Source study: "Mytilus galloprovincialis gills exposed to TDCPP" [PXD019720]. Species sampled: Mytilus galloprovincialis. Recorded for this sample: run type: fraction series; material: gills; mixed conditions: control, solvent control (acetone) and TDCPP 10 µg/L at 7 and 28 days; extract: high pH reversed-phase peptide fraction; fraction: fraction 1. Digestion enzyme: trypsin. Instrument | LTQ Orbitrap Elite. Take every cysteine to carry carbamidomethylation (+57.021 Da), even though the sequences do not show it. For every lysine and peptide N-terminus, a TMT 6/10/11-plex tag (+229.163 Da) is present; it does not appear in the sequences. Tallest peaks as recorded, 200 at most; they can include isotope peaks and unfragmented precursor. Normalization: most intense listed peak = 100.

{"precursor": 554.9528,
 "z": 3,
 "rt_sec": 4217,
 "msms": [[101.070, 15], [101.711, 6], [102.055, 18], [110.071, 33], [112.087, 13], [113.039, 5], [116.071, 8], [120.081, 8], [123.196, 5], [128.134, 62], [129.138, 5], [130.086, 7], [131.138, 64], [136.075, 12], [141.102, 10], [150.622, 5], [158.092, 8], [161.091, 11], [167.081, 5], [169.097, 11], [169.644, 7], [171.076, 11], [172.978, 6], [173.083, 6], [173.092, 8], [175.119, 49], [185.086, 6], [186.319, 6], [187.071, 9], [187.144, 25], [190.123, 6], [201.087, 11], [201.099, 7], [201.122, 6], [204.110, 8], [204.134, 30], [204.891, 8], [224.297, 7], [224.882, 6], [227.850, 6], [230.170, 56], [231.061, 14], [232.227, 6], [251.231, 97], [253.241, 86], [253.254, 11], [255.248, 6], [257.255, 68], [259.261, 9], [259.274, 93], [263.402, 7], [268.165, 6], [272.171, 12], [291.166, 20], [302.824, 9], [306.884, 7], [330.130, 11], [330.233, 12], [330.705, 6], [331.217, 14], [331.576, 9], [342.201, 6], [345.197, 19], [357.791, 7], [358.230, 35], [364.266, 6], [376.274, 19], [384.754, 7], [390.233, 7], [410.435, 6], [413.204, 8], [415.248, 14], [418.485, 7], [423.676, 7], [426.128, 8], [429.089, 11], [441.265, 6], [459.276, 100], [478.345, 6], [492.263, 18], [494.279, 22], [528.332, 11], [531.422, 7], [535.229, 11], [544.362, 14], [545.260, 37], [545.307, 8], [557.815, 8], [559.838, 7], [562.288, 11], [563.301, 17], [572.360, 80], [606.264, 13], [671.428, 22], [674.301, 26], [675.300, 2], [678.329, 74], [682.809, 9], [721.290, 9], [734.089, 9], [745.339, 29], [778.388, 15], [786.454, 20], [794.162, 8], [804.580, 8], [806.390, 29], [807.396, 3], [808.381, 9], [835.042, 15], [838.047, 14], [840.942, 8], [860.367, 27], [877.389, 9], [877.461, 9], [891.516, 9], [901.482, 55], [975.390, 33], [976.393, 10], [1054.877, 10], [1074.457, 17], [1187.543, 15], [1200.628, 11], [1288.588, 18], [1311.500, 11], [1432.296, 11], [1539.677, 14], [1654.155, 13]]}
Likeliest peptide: QTLVDDAEACRR
Probability correct: 0.99
Runners-up: none found
Molecular formula: C64[13C]4H116N21[15N]O24S
Precursor mass error: +0.5 ppm
Intensity explained: 40%
Bonds covered: 9 of 11
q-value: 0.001
Species: Mytilus galloprovincialis
Residues the ladder does not order: A7-E8, A9-C10
Annotated peaks:
m/z 101.070: Q immonium
m/z 102.055: E immonium
m/z 112.087: R-NH3 immonium
m/z 128.134: tag reporter
m/z 129.138: tag reporter
m/z 131.138: tag reporter
m/z 158.092: y1-NH3
m/z 175.119: y1
m/z 230.170: whole tag
m/z 330.130: VDD internal
m/z 330.233: a1
m/z 331.217: y2
m/z 358.230: b1
m/z 441.265: b2-H2O
m/z 459.276: b2
m/z 544.362: a3
m/z 545.260: y4-NH3
m/z 562.288: y4
m/z 572.360: b3
m/z 671.428: b4
m/z 674.301: y5-NH3
m/z 675.300: y5-NH3+i
m/z 745.339: y6-NH3
m/z 786.454: b5
m/z 860.367: y7-NH3
m/z 877.389: y7
m/z 901.482: b6
m/z 975.390: y8-NH3
m/z 976.393: y8-NH3+i
m/z 1074.457: y9-NH3
m/z 1187.543: y10-NH3
m/z 1288.588: y11-NH3